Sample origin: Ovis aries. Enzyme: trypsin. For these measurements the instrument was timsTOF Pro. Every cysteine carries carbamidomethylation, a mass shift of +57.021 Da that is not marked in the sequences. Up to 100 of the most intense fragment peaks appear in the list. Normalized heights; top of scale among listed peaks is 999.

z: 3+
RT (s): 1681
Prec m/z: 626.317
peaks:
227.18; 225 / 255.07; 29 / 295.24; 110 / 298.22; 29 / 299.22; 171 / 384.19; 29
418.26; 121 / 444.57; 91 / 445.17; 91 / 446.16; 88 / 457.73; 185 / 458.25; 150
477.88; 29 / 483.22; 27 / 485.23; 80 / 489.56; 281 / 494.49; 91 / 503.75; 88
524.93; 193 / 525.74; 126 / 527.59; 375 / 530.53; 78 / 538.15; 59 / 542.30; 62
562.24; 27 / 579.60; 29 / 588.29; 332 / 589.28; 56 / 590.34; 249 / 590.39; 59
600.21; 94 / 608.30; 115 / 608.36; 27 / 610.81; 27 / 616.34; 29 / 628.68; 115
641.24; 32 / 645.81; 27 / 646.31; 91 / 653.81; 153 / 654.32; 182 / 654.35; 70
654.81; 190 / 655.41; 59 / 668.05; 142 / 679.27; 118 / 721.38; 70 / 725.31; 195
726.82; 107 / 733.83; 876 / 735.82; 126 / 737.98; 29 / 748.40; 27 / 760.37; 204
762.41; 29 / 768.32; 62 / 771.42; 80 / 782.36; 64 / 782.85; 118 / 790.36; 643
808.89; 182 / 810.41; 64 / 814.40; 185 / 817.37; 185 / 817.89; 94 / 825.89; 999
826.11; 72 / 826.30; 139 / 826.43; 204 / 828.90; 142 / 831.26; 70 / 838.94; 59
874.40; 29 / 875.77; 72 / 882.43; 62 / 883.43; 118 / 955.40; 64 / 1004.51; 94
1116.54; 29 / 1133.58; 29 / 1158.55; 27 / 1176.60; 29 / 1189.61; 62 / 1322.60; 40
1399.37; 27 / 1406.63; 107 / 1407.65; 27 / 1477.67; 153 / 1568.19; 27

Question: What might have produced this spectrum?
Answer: ILALCMGNHELYMRR
Certainty: confident
Not ruled out: -

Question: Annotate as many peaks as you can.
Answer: b2 227.18 | b3 298.22 | y9^2 588.29 | y4-NH3 608.30 | y10^2 653.81 | y10^2 isotope 654.32 | y5-NH3 721.38 | y11-NH3^2 725.31 | y11^2 733.83 | y12^2 790.36 | y13-NH3^2 817.37 | y13^2 825.89 | y14^2 882.43 | y7 1004.51 | y9-NH3 1158.55

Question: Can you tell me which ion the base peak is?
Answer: m/z 825.89 is due to y13^2, that is, the last 13 residues (ALCMGNHELYMRR), charge 2+.

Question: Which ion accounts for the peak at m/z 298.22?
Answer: The ion observed at m/z 298.22 is b3. It represents the first 3 residues (ILA), charge 1+.

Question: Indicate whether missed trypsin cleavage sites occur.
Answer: The count is 1, after R14.

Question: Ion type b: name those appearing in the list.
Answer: b2 and b3.